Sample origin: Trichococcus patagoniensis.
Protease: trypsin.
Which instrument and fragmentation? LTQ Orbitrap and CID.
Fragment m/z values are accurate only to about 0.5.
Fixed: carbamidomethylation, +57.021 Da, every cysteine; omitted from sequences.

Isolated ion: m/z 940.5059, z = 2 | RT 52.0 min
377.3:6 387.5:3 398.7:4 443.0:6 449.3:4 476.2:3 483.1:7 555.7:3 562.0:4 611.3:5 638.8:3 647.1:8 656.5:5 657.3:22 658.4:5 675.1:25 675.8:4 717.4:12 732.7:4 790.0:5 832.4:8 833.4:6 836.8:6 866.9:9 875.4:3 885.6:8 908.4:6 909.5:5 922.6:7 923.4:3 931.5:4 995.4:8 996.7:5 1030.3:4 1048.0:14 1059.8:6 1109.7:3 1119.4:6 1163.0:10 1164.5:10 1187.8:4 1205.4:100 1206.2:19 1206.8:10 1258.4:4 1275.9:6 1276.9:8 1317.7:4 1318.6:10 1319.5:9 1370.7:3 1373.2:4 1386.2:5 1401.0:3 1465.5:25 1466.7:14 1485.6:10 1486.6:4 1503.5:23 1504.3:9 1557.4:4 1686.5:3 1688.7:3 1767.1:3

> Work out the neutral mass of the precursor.
1878.997 Da, found by subtracting 1.00728 from the m/z and multiplying the difference by 2.

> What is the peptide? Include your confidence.
LTSIM[+15.9949]LPLYDIGAVAMR
Certainty: confident, 99%
Next best: none close

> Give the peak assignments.
1205.4 -> y11, 675.1 -> b6, 1465.5 -> y13, 1503.5 -> b14, 657.3 -> b6-H2O, 1466.7 -> y13 M+1, 717.4 -> y7, 1485.6 -> b14-H2O, 1318.6 -> y12, 1319.5 -> y12 M+1, 1504.3 -> b14 M+1, 1276.9 -> b11, 885.6 -> b8, 995.4 -> y9, 832.4 -> y8, 377.3 -> y3, 790.0 -> y14^2, 658.4 -> b6-H2O M+1, 931.5 -> p-H2O^2, 1486.6 -> b14-H2O M+1, 476.2 -> y4

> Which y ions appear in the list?
y3, y4, y7, y8, y9, y11, y12, y13 and y14.

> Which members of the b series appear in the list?
b6, b8, b11 and b14.

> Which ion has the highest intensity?
The peak at m/z 1205.4 is the ion y11, which here means the last 11 residues (PLYDIGAVAMR), charge 1+.